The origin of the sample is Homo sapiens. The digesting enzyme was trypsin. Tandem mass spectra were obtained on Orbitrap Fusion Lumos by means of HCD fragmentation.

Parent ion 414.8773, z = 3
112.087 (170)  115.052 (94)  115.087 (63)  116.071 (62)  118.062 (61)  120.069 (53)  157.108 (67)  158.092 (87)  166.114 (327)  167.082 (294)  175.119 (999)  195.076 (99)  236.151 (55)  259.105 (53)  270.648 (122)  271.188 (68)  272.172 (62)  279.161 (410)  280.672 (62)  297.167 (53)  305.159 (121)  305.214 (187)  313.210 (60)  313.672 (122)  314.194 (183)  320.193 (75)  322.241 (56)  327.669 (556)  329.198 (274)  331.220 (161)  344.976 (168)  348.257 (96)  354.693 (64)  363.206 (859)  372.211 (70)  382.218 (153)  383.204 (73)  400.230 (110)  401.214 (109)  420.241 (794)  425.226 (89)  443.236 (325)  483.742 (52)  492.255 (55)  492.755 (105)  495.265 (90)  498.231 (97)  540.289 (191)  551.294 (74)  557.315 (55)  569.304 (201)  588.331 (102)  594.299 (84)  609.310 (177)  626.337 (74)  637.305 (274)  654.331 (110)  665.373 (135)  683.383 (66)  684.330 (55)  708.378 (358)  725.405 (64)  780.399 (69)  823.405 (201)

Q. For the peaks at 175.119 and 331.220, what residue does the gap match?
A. For a gap of 156.101, the match is arginine (R), with residue mass 156.101.

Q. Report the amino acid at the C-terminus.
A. That is arginine (R).

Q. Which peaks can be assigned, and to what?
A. 175.12 [y1], 331.22 [y2], 166.11 [y2++], 557.32 [y4], 279.16 [y4++], 420.24 [b1], 157.11 [y1-H2O], 158.09 [y1-NH3], 313.21 [y2-H2O], 314.19 [y2-NH3], 443.24 [y3-NH3], 540.29 [y4-NH3], 270.65 [y4-NH3++], 626.34 [y5-H3PO4], 313.67 [y5-H3PO4++], 725.41 [y6-H3PO4], 363.21 [y6-H3PO4++], 588.33 [b3-H3PO4], 382.22 [p-H3PO4+++], 383.20 [int PER], 112.09 [imm. R-NH3], 305.21 [tag ion]

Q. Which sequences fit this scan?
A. (tmtpro)-DVS(ph)PERR
Reliability: very high